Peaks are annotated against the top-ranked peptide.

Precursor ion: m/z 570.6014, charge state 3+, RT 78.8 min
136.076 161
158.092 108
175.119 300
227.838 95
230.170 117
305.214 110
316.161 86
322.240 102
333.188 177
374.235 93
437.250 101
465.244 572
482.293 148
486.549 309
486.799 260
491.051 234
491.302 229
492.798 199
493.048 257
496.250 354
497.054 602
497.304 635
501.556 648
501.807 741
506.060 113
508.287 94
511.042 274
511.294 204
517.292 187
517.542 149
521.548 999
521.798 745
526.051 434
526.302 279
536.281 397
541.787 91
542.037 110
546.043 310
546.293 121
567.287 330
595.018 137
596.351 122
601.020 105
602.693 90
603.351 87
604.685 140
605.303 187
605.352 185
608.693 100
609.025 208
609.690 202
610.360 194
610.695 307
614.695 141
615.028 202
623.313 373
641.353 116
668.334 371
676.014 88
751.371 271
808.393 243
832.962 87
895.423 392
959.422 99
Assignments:
y1: 175.119
y3: 333.188
y4: 496.250
y5: 567.287
y6: 668.334
y9: 959.422
b1: 465.244
b2: 536.281
b3: 623.313
b4: 751.371
b6: 895.423
y1-NH3: 158.092
y3-NH3: 316.161
y8-CH4SO: 808.393
b3-H2O: 605.303
a1: 437.250
a2: 508.287
Imm-Y: 136.076
intact tag: 305.214
Putative peptide: (+304.21)-C(+57.02)ASQSGM(+15.99)TAYGTR - very strong
Modifications: a TMTpro tag on the N-terminus, carbamidomethylation on C1 and oxidation on M7; Theoretical neutral mass: 1708.7833 Da; Precursor mass error: -0.6 ppm; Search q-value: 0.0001; Protein match: Calponin-2 (CNN2, Q99439); Organism: Homo sapiens; Neutral mass: 1708.782 Da; Residues whose order the peaks leave open: S5-G6, G11-T12

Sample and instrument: Organism(s): Homo sapiens. The study identifies TBK1 phosphorylation targets linked to ALS/FTD by comparing isogenic induced pluripotent stem cell lines with different TBK1 genotypes, both as proliferating stem cells and as induced excitatory neurons. Samples were multiplexed with TMTpro 18-plex labels and analysed by phosphoproteomics normalised to protein abundance. Conditions of this sample: method: TMTpro 18-plex, Orbitrap HCD MS2. enzyme=trypsin. The data were collected using HCD fragmentation.